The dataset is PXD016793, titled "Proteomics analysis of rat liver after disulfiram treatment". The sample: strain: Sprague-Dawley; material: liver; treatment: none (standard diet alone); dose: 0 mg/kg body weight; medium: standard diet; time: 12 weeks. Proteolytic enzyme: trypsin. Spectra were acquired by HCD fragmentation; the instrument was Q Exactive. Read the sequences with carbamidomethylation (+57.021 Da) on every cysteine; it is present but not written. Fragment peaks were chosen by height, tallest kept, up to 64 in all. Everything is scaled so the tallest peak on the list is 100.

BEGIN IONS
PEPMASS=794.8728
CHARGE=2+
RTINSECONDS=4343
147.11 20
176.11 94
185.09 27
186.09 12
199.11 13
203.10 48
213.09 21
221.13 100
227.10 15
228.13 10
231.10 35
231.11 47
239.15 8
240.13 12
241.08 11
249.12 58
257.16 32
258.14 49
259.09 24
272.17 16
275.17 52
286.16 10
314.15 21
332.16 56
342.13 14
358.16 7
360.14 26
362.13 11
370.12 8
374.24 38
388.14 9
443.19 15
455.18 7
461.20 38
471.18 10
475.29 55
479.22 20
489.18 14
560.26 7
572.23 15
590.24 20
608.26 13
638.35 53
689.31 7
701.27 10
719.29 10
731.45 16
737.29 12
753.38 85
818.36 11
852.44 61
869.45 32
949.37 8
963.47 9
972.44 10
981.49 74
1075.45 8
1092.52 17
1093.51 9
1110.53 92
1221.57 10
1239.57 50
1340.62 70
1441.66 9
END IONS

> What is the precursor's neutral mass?
Evaluating 2 × (m/z − 1.00728) gives 1587.731 Da.

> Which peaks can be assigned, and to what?
y1 = 147.11 | int. TT-H2O = 185.09 | int. TT = 203.10 | int. TE-H2O = 213.09 | a2 = 221.13 | int. VQ = 228.13 | int. TE = 231.10 | b2-H2O = 231.11 | int. EE-H2O = 241.08 | b2 = 249.12 | y2-H2O = 257.16 | y2-NH3 = 258.14 | int. EE = 259.09 | y2 = 275.17 | b3-H2O = 332.16 | int. TEE-H2O = 342.13 | int. EEV = 358.16 | int. TEE = 360.14 | int. EEE-H2O = 370.12 | y3 = 374.24 | int. EEE = 388.14 | b4-H2O = 461.20 | y4 = 475.29 | b4 = 479.22 | int. TEEE = 489.18 | b5-H2O = 590.24 | b5 = 608.26 | y5 = 638.35 | b6-H2O = 719.29 | b6 = 737.29 | y6 = 753.38 | b7-H2O = 818.36 | y7 = 852.44 | y8-H2O = 963.47 | y8 = 981.49 | y9-H2O = 1092.52 | y9-NH3 = 1093.51 | y9 = 1110.53 | y10-H2O = 1221.57 | y10 = 1239.57 | y11 = 1340.62 | y12 = 1441.66

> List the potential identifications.
FTTEEEVDYTVQK - 0.99

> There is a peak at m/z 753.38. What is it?
The ion observed at m/z 753.38 is y6. It represents the last 6 residues (DYTVQK), charge 1+.

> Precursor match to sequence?
That is an error of +0.4 ppm, since the calculated m/z is 794.8725.

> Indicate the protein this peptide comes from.
Cysteine desulfurase (Nfs1, Q99P39), residues 407 to 419.

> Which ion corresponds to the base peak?
m/z 221.13 corresponds to a2, i.e. the first 2 residues (FT), charge 1+, minus CO.